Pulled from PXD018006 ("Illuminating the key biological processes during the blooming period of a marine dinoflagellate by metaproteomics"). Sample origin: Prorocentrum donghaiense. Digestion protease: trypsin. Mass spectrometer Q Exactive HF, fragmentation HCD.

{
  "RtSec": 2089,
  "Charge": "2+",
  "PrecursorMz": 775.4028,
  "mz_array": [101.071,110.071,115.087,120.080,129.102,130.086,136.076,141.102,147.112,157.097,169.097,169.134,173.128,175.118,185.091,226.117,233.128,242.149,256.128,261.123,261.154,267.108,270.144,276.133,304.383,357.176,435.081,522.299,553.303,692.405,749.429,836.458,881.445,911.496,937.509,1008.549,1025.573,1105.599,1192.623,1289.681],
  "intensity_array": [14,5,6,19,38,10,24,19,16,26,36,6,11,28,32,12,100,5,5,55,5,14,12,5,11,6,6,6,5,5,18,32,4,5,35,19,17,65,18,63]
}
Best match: PYPSPATSGGIYAIR (confidence 0.99)
Mods: none
Chemical formula: C71H108N18O21
Calculated monoisotopic mass: 1548.7936 Da
Error: -1.7 ppm
Intensity explained: 75%
Backbone bonds with an ion: 10 of 14
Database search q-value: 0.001
Source protein: Glycosyltransferase 2-like domain-containing protein (PCOR1329_LOCUS56444, A0ABN9VBD1)
Precursor neutral mass: 1548.791 Da
Annotated peaks: 175.118 (y1 +R); 522.299 (y4 +YAI); 692.405 (y6 +GI); 749.429 (y7 +G); 836.458 (y8 +S); 937.509 (y9 +T); 1008.549 (y10 +A); 1105.599 (y11 +P); 553.303 (y11(2+)); 1192.623 (y12 +S); 1289.681 (y13 +P); 261.123 (b2 +PY); 233.128 (a2); 141.102 (int(PA-28)); 157.097 (int(PS-28)); 169.097 (int(PA)); 185.091 (int(PS)); 256.128 (int(SPA)); 270.144 (int(PAT)); 357.176 (int(SPAT)); 136.076 (Imm-Y)